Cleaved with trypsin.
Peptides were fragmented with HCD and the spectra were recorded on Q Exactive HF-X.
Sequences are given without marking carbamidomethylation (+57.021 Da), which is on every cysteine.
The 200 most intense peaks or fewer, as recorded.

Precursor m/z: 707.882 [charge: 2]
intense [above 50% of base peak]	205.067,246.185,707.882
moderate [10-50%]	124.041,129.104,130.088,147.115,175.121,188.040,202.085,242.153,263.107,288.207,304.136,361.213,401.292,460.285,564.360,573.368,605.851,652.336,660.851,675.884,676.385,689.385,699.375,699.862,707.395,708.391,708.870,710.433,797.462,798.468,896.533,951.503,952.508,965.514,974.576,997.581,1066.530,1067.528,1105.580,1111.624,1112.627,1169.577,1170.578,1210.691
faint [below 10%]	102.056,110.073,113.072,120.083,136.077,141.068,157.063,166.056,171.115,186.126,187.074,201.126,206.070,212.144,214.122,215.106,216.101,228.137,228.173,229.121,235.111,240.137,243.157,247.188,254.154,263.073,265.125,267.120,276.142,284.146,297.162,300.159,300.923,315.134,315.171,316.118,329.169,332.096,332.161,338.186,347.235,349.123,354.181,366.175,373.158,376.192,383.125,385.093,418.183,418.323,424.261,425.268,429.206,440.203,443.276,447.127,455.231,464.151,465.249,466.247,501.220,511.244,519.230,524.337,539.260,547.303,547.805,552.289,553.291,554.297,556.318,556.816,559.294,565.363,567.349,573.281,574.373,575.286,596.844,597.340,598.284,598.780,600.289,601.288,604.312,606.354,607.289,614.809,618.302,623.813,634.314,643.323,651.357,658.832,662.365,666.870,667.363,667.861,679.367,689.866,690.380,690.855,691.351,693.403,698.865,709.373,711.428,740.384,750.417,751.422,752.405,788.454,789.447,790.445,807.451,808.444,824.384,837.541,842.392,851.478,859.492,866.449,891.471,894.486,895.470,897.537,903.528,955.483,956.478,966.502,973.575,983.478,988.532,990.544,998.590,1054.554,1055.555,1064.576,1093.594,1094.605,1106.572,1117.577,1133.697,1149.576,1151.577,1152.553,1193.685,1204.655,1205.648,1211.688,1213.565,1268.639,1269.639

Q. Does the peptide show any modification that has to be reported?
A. Yes. Modification entry: oxidation on M2.

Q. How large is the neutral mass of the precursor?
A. 1413.749 Da, i.e. (m/z − 1.00728) × 2.

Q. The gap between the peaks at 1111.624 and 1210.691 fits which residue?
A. Gap of 99.067 observed, consistent with residue mass 99.068 for valine (V).

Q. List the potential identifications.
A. GM(ox)VNTVSHLVDVK - 99%

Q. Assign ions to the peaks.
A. imm. H (110.07), y1-18 (129.10), y1-17 (130.09), b2-64 (141.07), y1 (147.12), internal VN-28 (186.13), internal TV (201.13), b2 (205.07), b2 M+1 (206.07), internal VN (214.12), internal VD (215.11), internal NT (216.10), y2-18 (228.17), b3-64 (240.14), y2 (246.19), y2 M+1 (247.19), a3 (276.14), internal VNT-18 (297.16), b3 (304.14), internal VNT (315.17), b4-64 (354.18), y3 (361.21), b4 (418.18), b5-64 (455.23), y4 (460.29), internal HLVD (465.25), b5-18 (501.22), b5 (519.23), b6-64 (554.30), y10^2+ (556.32), y10^2+ M+1 (556.82), y5 (573.37), y5 M+1 (574.37), y11-18^2+ (596.84), y11-18^2+ M+1 (597.34), b6-18 (600.29), b6-18 M+1 (601.29), y11^2+ (605.85), y11^2+ M+1 (606.35), b6 (618.30), p-64^2+ (675.88), p-64^2+ M+1 (676.39), y12^2+ (679.37), y6-17 (693.40), p^2+ (707.88), y6 (710.43), y7 (797.46), y7 M+1 (798.47), b8-18 (824.38), b8 (842.39), y8 (896.53), y8 M+1 (897.54), b9 (955.48), b9 M+1 (956.48), b10-64 (990.54), y9 (997.58), y9 M+1 (998.59), b10 (1054.55), b10 M+1 (1055.56), y10-17 (1094.61), b11-64 (1105.58), y10 (1111.62), y10 M+1 (1112.63), b11-18 (1151.58), b11-17 (1152.55), b11 (1169.58), b11 M+1 (1170.58), b12-64 (1204.66), b12-64 M+1 (1205.65), y11 (1210.69), y11 M+1 (1211.69), b12 (1268.64), b12 M+1 (1269.64)
Looks chimeric with: LGEEEAVHTLYR, charge 2, m/z 708.87; its peaks: b2 (171.12), y1 (175.12), b3 (300.16), y2 (338.19), b4 (429.21), y5 (689.39), y6 (788.45), y7 (859.49), y8 (988.53), y9 (1117.58)